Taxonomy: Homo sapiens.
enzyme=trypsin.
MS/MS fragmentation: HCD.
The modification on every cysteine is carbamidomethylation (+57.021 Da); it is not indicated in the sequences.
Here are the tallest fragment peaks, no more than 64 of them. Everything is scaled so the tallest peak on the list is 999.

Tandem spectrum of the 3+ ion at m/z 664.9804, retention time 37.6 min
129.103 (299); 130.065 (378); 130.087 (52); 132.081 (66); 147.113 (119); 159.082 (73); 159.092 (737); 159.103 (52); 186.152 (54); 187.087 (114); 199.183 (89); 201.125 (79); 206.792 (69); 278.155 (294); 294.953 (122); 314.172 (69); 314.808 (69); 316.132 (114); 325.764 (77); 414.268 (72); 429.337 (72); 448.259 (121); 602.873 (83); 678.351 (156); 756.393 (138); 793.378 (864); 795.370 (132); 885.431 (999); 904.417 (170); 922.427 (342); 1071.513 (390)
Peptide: LIRDEEEWEN(+0.98)TEAVMK
Probability correct: 0.99
Theoretical neutral mass: 1991.9146 Da
Intensity explained: 77%
Bond coverage: 9 of 15
Protein: Paraneoplastic antigen-like protein 5 (PNMA5, Q96PV4)
Protein's organism: Homo sapiens
Neutral mass: 1991.919 Da
Marked peaks: 885.431 b_7 | 793.378 y_7 | 159.092 immonium W | 1071.513 b_8 | 922.427 y_8 | 129.103 y_1-18 | 278.155 y_2 | 904.417 y_8-18 | 678.351 y_6 | 756.393 b_6 | 448.259 y_4 | 147.113 y_1 | 316.132 int(EW) | 199.183 a_2 | 314.172 b_5^2 | 130.087 y_1-17